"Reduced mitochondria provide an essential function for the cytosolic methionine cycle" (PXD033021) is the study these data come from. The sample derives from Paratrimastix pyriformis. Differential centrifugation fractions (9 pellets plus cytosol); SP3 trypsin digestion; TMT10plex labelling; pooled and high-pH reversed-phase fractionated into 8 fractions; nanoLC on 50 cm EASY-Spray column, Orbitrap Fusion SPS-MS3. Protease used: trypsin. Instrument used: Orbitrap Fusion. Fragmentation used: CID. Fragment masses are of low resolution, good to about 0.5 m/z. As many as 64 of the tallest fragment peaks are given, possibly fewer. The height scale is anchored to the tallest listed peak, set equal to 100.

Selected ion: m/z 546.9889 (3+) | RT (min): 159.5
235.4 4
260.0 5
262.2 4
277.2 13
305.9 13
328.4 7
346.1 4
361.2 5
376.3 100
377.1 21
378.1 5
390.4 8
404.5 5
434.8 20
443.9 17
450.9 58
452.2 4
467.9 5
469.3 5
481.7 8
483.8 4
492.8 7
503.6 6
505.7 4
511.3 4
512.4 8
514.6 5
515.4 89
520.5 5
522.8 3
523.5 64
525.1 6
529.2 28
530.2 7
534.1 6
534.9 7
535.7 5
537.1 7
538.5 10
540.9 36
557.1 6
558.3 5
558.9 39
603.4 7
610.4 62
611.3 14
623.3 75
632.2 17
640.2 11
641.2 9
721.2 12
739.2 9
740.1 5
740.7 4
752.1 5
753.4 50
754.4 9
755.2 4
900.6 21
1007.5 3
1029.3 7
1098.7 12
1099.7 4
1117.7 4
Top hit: [TMT6plex]-PLAELFESFK[TMT6plex]
Chance of being right: 99%
Precursor error: +0.9 ppm; Explained intensity: 73%; Backbone bonds with an ion: 7 of 9; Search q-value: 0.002; Protein's organism: Paratrimastix pyriformis; Observed mass: 1637.945 Da
Matched peaks: 262.2 (y(2)^2); 305.9 (y(3)^2); 376.3 (y(1)); 377.1 (y(1) 13C); 434.8 (y(5)-18^2); 443.9 (y(5)^2); 450.9 (b(6)^2); 511.3 (b(3)); 515.4 (b(7)^2); 523.5 (y(2)); 540.9 (parent-18^3); 558.9 (b(8)^2); 610.4 (y(3)); 611.3 (y(3) 13C); 623.3 (b(9)-18^2); 632.2 (b(9)^2); 640.2 (b(4)); 739.2 (y(4)); 740.1 (y(4) 13C); 753.4 (b(5)); 754.4 (b(5) 13C); 900.6 (b(6))